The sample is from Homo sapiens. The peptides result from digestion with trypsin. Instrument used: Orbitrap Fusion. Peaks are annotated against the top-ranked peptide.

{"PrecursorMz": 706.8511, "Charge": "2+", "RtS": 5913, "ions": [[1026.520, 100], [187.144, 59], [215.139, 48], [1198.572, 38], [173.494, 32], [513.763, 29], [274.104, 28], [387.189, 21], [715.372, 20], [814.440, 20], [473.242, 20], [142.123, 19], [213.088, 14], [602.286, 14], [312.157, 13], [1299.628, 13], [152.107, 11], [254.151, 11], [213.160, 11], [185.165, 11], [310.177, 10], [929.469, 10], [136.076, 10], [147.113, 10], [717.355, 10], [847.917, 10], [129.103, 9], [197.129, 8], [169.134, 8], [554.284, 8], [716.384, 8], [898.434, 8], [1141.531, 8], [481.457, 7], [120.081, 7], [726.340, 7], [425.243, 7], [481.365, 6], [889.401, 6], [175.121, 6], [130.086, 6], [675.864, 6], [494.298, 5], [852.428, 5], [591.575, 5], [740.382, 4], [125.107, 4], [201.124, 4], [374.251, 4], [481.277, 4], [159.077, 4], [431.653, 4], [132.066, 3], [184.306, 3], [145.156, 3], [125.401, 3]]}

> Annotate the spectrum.
147.113: y(1)+ +K; 310.177: y(2)+ +Y; 473.242: y(3)+ +Y; 602.286: y(4)+ +E; 715.372: y(5)+ +L; 814.440: y(6)+ +V; 929.469: y(7)+ +D; 1026.520: y(8)+ +P; 513.763: y(8)++; 1198.572: y(10)+ +GD; 1299.628: y(11)+ +T; 215.139: b(2)+ +LT; 387.189: b(4)+ +GD; 129.103: y(1)-H2O+; 130.086: y(1)-NH3+; 197.129: b(2)-H2O+; 254.151: b(3)-H2O+; 187.144: a(2)+; 159.077: int(TG); 185.165: int(VL-CO); 213.088: int(DP); 213.160: int(VL); 274.104: int(TGD); 312.157: int(PDV); 425.243: int(PDVL); 554.284: int(PDVLE); 136.076: immonium Y

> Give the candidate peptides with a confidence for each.
LTGDPDVLEYYK
Confidence: firm
Next best: none close

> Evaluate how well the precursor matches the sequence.
The calculated value is m/z 706.8508, and the resulting error is +0.4 ppm.